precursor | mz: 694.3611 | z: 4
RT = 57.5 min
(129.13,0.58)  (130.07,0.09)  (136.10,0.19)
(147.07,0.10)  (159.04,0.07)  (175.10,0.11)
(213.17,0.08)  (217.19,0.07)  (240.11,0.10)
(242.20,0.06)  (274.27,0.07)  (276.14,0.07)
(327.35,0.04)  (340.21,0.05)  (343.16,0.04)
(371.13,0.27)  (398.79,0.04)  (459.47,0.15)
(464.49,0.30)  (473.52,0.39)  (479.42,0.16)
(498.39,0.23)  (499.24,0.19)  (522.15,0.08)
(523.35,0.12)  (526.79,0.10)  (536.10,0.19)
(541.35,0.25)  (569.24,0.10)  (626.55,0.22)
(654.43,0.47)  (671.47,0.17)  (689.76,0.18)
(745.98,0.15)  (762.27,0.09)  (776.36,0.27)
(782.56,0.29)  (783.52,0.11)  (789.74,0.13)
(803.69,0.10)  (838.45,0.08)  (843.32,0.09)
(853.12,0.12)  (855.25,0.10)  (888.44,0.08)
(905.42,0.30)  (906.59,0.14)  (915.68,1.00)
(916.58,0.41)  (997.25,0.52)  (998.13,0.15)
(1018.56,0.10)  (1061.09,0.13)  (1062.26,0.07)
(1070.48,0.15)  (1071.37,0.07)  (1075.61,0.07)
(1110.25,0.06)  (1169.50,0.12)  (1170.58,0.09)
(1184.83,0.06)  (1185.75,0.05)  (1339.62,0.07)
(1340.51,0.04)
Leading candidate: RGILTLKYPIEHGIITNW[Dioxidation]DDMEK (75%) or RGILTLKYPIEHGIITNWDDM[Dioxidation]EK (10%) or something else (15%)
Observed mass: 2773.415 Da
Fragment assignments, assuming the first: y_15++ (915.68), a_1 or y_1-H2O (129.13), y_16++ (997.25), b_6 (654.43), b_8++ (473.52), b_7 (782.56), b_5 (541.35), a_6 (626.55), imm. Y (136.10), y_12++ (745.98), y_8 (1070.48), b_5-H2O (523.35), b_15++ (853.12), b_7 isotope (783.52), y_1 (147.07), y_6 (855.25), y_6-NH3 (838.45), y_4 (522.15), y_8 isotope (1071.37), y_2 (276.14), b_20++ (1184.83), b_3 (327.35)

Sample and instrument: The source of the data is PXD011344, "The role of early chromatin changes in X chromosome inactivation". The origin of the sample is Mus musculus. Conditions of this sample: strain: TX1072 female embryonic stem cell line or derived clone; material: embryonic stem cell nuclear extract; extract: anti-FLAG immunoprecipitation, on-bead digest. The digestion used trypsin. Precursors were fragmented using HCD; instrument: Orbitrap Fusion. Expect fragment mass errors of up to 0.5 m/z.